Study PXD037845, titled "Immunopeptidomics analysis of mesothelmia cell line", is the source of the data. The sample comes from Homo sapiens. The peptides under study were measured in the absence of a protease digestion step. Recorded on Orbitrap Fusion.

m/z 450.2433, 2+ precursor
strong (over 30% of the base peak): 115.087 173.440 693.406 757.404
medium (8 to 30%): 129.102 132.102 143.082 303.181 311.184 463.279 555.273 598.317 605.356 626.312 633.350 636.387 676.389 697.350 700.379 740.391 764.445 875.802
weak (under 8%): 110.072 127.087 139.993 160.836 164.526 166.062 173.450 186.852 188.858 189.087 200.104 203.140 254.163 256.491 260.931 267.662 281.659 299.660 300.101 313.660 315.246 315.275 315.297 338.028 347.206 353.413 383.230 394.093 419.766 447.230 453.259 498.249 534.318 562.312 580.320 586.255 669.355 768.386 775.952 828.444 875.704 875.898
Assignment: AAGPRPM[Oxidation]AL, 99%
Mods: oxidation on M7
Formula: C38H66N12O11S
Theoretical neutral mass: 898.4695 Da
Mass error: +2.9 ppm
Matched intensity: 58%
Cleavages seen: 6 of 8
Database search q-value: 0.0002
Species: Homo sapiens
Measured neutral mass: 898.472 Da
Peak labels: 693.41 = y7-CH4SO; 757.40 = y7; 115.09 = a2; 143.08 = b2; 764.45 = y8-CH4SO; 636.39 = y6-CH4SO; 740.39 = a8; 697.35 = b7; 132.10 = y1; 633.35 = b7-CH4SO; 700.38 = y6; 311.18 = int. GPR; 828.44 = y8; 768.39 = b8; 383.23 = y4-CH4SO; 203.14 = y2; 447.23 = y4; 498.25 = int. PRPM[Oxidation]; 453.26 = b5; 669.36 = a7; 200.10 = b3